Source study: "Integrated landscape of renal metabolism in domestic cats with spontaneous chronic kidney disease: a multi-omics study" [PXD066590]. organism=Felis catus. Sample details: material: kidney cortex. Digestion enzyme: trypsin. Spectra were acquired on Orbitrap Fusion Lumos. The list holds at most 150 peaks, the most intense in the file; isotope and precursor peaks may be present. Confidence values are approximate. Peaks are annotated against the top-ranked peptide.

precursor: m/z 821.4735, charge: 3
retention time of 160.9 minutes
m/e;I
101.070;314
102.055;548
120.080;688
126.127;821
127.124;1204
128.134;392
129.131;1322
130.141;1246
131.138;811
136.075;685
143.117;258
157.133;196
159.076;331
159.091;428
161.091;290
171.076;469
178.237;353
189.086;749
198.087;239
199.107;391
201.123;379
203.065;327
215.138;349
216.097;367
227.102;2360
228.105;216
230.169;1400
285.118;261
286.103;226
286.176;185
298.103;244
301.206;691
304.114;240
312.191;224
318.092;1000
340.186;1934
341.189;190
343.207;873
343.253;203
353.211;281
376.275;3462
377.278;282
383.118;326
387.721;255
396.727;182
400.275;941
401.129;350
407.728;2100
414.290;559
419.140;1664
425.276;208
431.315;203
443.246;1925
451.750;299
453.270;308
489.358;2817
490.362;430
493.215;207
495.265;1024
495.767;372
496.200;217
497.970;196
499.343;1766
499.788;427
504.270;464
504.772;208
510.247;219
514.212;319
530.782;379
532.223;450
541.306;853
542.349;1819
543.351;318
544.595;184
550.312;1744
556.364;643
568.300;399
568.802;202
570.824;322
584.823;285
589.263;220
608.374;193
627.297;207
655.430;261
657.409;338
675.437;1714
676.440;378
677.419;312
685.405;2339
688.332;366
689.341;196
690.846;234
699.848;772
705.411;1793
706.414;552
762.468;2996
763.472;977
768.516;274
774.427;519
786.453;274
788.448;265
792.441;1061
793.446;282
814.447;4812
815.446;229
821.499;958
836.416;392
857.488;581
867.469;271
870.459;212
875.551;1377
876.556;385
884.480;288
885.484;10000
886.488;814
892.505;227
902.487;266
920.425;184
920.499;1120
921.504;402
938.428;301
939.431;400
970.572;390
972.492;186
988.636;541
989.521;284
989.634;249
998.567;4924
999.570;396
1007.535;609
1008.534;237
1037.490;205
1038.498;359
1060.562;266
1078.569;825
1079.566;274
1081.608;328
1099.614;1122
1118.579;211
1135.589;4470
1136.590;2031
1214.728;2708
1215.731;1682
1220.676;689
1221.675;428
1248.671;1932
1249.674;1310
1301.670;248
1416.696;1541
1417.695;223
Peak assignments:
y1	376.275
y2	489.358
y3	675.437
y4	762.468
y5	875.551
y6	988.636
y8	1214.728
y17²⁺	1081.608
b1	301.206
b2	414.290
b3	542.349
b4	705.411
b5	792.441
b6	920.499
b7	1007.535
b8	1078.569
b9	1135.589
b10	1248.671
b5-H2O	774.427
b6-H2O	902.487
b7-H2O	989.521
b8-H2O	1060.562
a4	677.419
a6	892.505
a10	1220.676
int. SAG-H2O	198.087
int. SAG	216.097
int. IPE	340.186
int. ELLS	443.246
int. IPEL	453.270
immonium Q	101.070
immonium E	102.055
immonium Y	136.075
immonium W	159.091
intact tag	230.169
reporter	126.127
reporter	127.124
reporter	128.134
reporter	129.131
reporter	130.141
reporter	131.138
int. IPE isotope	341.189
y1 isotope	377.278
y2 isotope	490.362
b3 isotope	543.351
y3 isotope	676.440
b4 isotope	706.414
y4 isotope	763.472
b5 isotope	793.446
y5 isotope	876.556
b6 isotope	921.504
y6 isotope	989.634
b7 isotope	1008.534
b8 isotope	1079.566
b9 isotope	1136.590
y8 isotope	1215.731
a10 isotope	1221.675
b10 isotope	1249.674
Best candidate: [TMT6plex]-ALQYSQSAGIPELLSWLK[TMT6plex]
Certainty: firm
Mods: a TMT 6/10/11-plex tag on the N-terminus and a TMT 6/10/11-plex tag on K18
Formula: C109[13C]8H186N24[15N]2O31
Calculated mass: 2461.3986 Da
Bonds covered: 16 of 17
Organism: Felis catus
Observed mass: 2461.399 Da